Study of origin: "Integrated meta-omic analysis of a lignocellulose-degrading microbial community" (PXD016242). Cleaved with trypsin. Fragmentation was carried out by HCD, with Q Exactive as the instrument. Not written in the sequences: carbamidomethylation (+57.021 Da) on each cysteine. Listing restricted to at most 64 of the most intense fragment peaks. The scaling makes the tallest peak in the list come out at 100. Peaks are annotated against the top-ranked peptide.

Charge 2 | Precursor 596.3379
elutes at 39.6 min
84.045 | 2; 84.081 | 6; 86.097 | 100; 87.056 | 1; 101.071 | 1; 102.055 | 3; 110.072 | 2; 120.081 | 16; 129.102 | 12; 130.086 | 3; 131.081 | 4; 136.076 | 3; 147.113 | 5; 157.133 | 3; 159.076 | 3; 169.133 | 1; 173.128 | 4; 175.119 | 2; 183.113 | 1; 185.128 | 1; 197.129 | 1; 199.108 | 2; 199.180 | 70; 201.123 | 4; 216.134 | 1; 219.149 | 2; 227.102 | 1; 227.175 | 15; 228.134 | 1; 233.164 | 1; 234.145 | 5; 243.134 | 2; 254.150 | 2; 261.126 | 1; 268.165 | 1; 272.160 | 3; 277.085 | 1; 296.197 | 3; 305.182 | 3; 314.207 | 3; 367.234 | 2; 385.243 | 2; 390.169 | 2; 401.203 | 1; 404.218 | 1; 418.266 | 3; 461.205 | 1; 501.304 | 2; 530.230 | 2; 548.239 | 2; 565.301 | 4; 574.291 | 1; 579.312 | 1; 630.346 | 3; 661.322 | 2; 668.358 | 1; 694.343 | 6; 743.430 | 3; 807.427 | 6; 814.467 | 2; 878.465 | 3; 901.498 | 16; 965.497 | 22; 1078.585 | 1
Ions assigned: 147.113 [y1], 234.145 [y2], 305.182 [y3], 418.266 [y4], 565.301 [y5], 694.343 [y6], 807.427 [y7], 404.218 [y7++], 878.465 [y8], 965.497 [y9], 1078.585 [y10], 227.175 [b2], 314.207 [b3], 385.243 [b4], 129.102 [y1-H2O], 130.086 [y1-NH3], 216.134 [y2-H2O], 501.304 [y5-CH4SO], 630.346 [y6-CH4SO], 743.430 [y7-CH4SO], 814.467 [y8-CH4SO], 901.498 [y9-CH4SO], 296.197 [b3-H2O], 367.234 [b4-H2O], 199.180 [a2], 131.081 [internal-SA-CO], 157.133 [internal-AL-CO], 159.076 [internal-SA], 173.128 [internal-IS-CO], 183.113 [internal-IS-H2O], 185.128 [internal-AL], 201.123 [internal-IS], 243.134 [internal-LE], 254.150 [internal-ISA-H2O], 261.126 [internal-M(ox)L], 272.160 [internal-ISA], 277.085 [internal-EM(ox)], 390.169 [internal-LEM(ox)], 401.203 [internal-SALE], 461.205 [internal-ALEM(ox)], 84.045 [imm(E-H2O)], 84.081 [imm(K-NH3)], 86.097 [imm(L/I)], 102.055 [imm(E)]
Putative IDs: {"LISALEM(ox)LASK": "99%"}
Error: +2.7 ppm; Matched intensity: 89%; Cleavages seen: 10 of 10; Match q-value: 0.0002; Species: Acetivibrio thermocellus; Neutral mass: 1190.661 Da; Order not fixed by the main ion series: none